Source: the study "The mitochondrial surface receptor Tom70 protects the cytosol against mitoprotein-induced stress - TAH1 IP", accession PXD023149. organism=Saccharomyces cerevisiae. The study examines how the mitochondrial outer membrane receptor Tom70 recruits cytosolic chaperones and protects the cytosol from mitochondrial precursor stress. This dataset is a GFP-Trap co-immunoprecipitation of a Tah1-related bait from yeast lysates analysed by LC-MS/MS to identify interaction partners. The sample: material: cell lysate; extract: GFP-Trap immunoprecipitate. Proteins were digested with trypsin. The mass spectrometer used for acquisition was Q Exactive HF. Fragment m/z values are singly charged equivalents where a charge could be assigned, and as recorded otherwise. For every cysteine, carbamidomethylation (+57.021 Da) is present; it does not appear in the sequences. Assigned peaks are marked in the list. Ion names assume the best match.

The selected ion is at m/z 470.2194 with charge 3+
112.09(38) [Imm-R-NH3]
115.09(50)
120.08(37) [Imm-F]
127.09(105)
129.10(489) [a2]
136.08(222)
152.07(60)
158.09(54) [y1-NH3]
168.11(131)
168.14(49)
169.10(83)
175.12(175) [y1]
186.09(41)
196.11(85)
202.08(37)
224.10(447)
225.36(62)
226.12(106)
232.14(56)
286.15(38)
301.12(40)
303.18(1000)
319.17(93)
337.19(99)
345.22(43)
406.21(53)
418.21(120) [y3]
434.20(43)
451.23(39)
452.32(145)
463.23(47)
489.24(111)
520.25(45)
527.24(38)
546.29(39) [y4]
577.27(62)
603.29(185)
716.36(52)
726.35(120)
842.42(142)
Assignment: VGQDFSDNKENR (prob. 90%)
Calculated monoisotopic mass: 1407.6379 Da; Share of listed intensity explained: 20%; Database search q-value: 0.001; From protein: Chitin synthase regulator SKT5 (SKT5, P34226); Residues: 36-47; Species: Saccharomyces cerevisiae